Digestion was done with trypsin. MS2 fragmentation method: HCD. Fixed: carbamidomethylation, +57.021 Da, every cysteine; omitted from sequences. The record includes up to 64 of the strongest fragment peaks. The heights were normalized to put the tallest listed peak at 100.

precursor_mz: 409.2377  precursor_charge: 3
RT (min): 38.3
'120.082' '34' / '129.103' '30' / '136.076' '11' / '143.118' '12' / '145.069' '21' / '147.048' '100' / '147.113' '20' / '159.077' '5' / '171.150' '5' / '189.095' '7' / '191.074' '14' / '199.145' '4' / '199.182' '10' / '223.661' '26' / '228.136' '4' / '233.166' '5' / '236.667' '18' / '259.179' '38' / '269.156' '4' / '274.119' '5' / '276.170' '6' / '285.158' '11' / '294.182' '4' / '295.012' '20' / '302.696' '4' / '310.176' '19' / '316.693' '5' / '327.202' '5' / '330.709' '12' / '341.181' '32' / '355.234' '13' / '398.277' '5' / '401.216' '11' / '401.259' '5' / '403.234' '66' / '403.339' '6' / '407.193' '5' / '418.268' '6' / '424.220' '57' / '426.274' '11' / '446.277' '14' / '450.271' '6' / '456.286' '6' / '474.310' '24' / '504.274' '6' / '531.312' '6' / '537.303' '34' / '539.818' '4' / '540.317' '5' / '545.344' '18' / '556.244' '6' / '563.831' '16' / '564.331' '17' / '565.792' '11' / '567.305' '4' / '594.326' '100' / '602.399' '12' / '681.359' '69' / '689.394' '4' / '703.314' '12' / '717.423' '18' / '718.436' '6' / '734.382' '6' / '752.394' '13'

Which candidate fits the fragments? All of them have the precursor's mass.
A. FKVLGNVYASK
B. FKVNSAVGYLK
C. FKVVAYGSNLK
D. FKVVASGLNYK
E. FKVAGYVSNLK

The answer is D, FKVVASGLNYK.

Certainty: 99%
Peak identities: 120.082 immonium F | 129.103 y1-H2O+ | 136.076 immonium Y | 147.113 y1+ | 159.077 internal AS | 171.150 internal VV-CO | 199.145 internal VV | 228.136 internal LN | 269.156 y4++ | 276.170 b2+ | 285.158 internal GLN | 310.176 y2+ | 316.693 b6++ | 341.181 y6++ | 398.277 internal KVVA | 403.234 precursor-H2O+++ | 407.193 y3-NH3+ | 424.220 y3+ | 474.310 b4+ | 537.303 y4+ | 539.818 y10++ | 540.317 y10++ isotope | 545.344 b5+ | 594.326 y5+ | 681.359 y6+ | 689.394 b7+ | 734.382 y7-H2O+ | 752.394 y7+